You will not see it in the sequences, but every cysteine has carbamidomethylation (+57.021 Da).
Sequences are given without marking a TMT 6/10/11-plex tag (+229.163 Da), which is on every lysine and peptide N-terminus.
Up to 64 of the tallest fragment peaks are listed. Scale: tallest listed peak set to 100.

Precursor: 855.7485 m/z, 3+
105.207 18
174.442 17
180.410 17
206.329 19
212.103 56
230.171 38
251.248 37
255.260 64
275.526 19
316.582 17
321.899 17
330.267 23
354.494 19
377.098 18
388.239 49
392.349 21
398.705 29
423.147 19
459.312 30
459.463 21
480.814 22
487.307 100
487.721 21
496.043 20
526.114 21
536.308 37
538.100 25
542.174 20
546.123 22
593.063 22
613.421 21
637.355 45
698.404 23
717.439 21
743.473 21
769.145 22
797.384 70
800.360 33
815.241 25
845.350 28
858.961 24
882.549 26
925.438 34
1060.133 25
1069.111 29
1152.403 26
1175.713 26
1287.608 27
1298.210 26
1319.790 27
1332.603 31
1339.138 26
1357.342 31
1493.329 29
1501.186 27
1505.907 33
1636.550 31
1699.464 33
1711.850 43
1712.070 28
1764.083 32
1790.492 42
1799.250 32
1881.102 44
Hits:
#1 GTVPNTQCDPNNLQCTCK, probability 0.90
Modified residues: only the fixed ones
Molecular formula: C98[13C]8H175N29[15N]2O36S3
Precursor error: +1.9 ppm
Explained intensity: 22%
From protein: Heparan sulfate proteoglycan 2 (Perlecan) (MGAL_10B082162, A0A8B6H9R0)
Protein positions: 1941-1958
Measured neutral mass: 2564.224 Da
Stretches of unproven order: G1-T2, P4-N5, T6-L13, C17-K18
Peak annotations: 230.17 (tag ion), 388.24 (b2), 459.31 (a3), 487.31 (b3), 536.31 (y2), 637.36 (y3), 698.40 (b5), 797.38 (y4), 925.44 (y5)

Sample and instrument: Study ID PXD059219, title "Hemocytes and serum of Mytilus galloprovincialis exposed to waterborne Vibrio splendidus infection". The sample derives from Mytilus galloprovincialis. Proteins were proteolysed with trypsin. Instrument = LTQ Orbitrap Elite.